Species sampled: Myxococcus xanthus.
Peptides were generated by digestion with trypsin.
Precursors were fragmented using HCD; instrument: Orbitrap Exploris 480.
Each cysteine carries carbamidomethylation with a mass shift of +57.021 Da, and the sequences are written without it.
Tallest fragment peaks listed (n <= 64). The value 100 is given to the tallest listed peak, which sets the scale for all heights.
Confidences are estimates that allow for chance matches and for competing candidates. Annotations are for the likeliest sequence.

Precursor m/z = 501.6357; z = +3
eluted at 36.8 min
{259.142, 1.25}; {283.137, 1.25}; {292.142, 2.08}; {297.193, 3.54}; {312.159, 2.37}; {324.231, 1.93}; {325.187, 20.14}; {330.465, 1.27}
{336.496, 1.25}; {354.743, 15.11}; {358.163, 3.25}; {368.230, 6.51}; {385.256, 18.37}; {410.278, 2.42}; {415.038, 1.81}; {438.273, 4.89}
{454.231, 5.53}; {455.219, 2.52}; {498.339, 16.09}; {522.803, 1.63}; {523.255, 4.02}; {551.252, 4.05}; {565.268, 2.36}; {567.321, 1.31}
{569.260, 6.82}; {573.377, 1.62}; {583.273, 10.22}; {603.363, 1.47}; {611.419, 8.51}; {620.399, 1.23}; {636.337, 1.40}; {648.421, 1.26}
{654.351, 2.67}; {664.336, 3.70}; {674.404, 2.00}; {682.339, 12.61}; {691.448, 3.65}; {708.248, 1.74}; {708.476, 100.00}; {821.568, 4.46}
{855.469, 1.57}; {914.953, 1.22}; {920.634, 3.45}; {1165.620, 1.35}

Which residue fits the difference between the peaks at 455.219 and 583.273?
The spacing of 128.054 matches glutamine (Q), whose residue mass is 128.059.

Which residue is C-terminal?
R, arginine.

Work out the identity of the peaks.
385.256 [y3 +PLR] | 498.339 [y4 +L] | 611.419 [y5 +I] | 708.476 [y6 +P] | 354.743 [y6^2+] | 821.568 [y7 +L] | 920.634 [y8 +V] | 573.377 [y10^2+ +PQ] | 358.163 [b3 +EDI] | 455.219 [b4 +P] | 583.273 [b5 +Q] | 682.339 [b6 +V] | 368.230 [y3-NH3] | 691.448 [y6-NH3] | 565.268 [b5-H2O] | 664.336 [b6-H2O] | 654.351 [a6] | 324.231 [internal LPI] | 325.187 [internal PQV] | 438.273 [internal IPQV] | 454.231 [internal DIPQ]

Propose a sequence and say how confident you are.
EDIPQVLPILPLR 99%

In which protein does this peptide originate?
Lon protease 2 (lon2, P36774), residues 27 to 39 (not unique: other genes encoding it, 1).

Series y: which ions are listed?
y3, y4, y5, y6, y7, y8 and y10.

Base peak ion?
m/z 708.476, ion y6, the last 6 residues (PILPLR), charge 1+.

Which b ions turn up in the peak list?
b3, b4, b5 and b6.